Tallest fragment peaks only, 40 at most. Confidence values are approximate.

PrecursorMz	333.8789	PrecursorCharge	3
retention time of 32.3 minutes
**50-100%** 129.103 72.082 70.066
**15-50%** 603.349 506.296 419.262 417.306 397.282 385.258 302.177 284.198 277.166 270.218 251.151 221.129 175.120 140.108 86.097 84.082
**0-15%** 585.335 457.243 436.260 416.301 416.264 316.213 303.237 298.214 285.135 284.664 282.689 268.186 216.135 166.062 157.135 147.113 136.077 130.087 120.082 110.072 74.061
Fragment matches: immonium P (70.066) | immonium V (72.082) | y1-H2O (129.103) | immonium K-NH3 (84.082) | b3 (397.282) | y6 (603.349) | int(K[Propionyl]L-CO) (270.218) | b2 (284.198) | immonium L/I (86.097) | y5 (506.296) | y4 (419.262) | y6(2+) (302.177) | y1 (147.113) | y1-NH3 (130.087) | y1(2+) (74.061) | y6-H2O (585.335) | int(K[Propionyl]L) (298.214) | int(PSGSK) (457.243) | int(SK) (216.135)
Candidate: VK[Propionyl]LPSGSKK (prob. 85%)
Modified residues: propionylation on K2 | Molecular formula: C45H82N12O13 | Calculated monoisotopic mass: 998.6124 Da | Share of listed intensity explained: 69% | Cleavages seen: 5 of 8 | From protein: Large ribosomal subunit protein uL2 (RPL8, P62917) | Organism: Homo sapiens

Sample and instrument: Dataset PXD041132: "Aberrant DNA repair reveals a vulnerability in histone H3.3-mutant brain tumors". The origin of the sample is Homo sapiens. Sample details: strain: U2OS; material: cells (histone gel bands from total extract). Digestion protease: trypsin. The mass spectrometer used was Q Exactive HF, with HCD as the fragmentation method.